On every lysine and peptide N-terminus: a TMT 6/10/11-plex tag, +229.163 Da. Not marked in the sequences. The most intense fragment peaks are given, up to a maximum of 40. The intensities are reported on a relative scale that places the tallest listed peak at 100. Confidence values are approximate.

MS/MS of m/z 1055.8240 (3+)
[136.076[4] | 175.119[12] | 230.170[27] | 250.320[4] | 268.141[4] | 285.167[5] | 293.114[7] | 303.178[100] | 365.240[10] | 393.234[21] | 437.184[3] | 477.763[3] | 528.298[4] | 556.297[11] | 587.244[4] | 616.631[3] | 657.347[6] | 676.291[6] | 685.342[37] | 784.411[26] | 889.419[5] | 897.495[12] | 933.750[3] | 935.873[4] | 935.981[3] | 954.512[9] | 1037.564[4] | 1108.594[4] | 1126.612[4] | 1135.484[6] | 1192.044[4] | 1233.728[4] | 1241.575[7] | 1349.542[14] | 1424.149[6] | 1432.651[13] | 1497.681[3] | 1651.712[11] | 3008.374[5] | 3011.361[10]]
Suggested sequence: YYEVLGTAATTDYNNNQEGREEDQR - firm
PTMs: only the fixed ones | Calculated monoisotopic mass: 3164.4486 Da | Cleavages seen: 12 of 24 | Protein: Large proline-rich protein BAG6 (BAG6, A0A8C0MI66) | Residues: 294-318 | Organism: Canis lupus | Observed mass: 3164.450 Da
Fragment annotation:
y2 303.178
b3 685.342
intact tag 230.170
b4 784.411
b1 393.234
b5 897.495
y1 175.119
b2 556.297
y13 1651.712
a1 365.240
b6 954.512
int(YE) 293.114
a3 657.347
y5 676.291
y2-18 285.167
y7 889.419
b8 1126.612
b8-18 1108.594
imm. Y 136.076
a2 528.298
b7-18 1037.564

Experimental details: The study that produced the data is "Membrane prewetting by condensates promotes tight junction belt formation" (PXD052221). This one is from Canis lupus familiaris. Sample details: strain: MDCK-II. The protease used was trypsin. Instrument for these spectra: Orbitrap Fusion Lumos.